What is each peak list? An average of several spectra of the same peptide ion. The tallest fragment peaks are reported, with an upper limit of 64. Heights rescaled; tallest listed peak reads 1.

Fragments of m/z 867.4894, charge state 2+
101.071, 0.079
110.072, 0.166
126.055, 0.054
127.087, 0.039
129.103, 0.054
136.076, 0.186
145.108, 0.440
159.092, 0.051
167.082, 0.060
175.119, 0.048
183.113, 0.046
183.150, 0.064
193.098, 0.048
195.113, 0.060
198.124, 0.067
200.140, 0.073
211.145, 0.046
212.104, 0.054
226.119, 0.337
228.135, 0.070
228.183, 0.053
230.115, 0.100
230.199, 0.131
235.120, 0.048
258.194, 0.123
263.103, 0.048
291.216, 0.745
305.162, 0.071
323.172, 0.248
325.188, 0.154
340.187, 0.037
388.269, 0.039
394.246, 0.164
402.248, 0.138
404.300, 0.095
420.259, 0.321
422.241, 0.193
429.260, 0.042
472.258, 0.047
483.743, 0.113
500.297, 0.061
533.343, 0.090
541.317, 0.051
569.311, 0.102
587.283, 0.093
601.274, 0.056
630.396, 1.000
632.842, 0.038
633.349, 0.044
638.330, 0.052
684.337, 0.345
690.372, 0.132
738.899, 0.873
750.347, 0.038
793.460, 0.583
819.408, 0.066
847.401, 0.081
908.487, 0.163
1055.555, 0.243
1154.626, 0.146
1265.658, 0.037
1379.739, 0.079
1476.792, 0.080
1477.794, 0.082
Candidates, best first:
  [iTRAQ4plex]-IPPQVFDYPIEK[iTRAQ4plex] (very strong)
Modified residues: an iTRAQ 4-plex tag on the N-terminus and an iTRAQ 4-plex tag on K12; Chemical formula: C78[13C]6H128N16[15N]2O21; Calculated monoisotopic mass: 1732.9643 Da; Share of listed intensity explained: 82%; Order not shown by the fragments: P3-Q4
Annotation:
101.071  Imm-Q
136.076  Imm-Y
145.108  cleaved tag
183.150  internal PI-CO
195.113  internal PP
198.124  internal PQ-CO
200.140  internal QV-CO
211.145  internal PI
226.119  internal PQ
228.135  internal QV
230.199  a1
258.194  b1
263.103  internal FD
291.216  y1
323.172  internal PPQ
325.188  internal PQV
340.187  internal PIE
402.248  y2-H2O
420.259  y2
422.241  internal PPQV
472.258  internal PQVF
533.343  y3
569.311  internal PPQVF
587.283  internal PQVFD
630.396  y4
632.842  y9-H2O++
633.349  y9-H2O++ isotope
684.337  internal PPQVFD
690.372  y10++
738.899  y11++
750.347  internal PQVFDY
793.460  y5
908.487  y6
1055.555  y7
1154.626  y8
1265.658  y9-NH3
1379.739  y10
1476.792  y11
1477.794  y11 isotope

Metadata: The sample under study is from Plasmodium falciparum. Precursor fragmentation: HCD.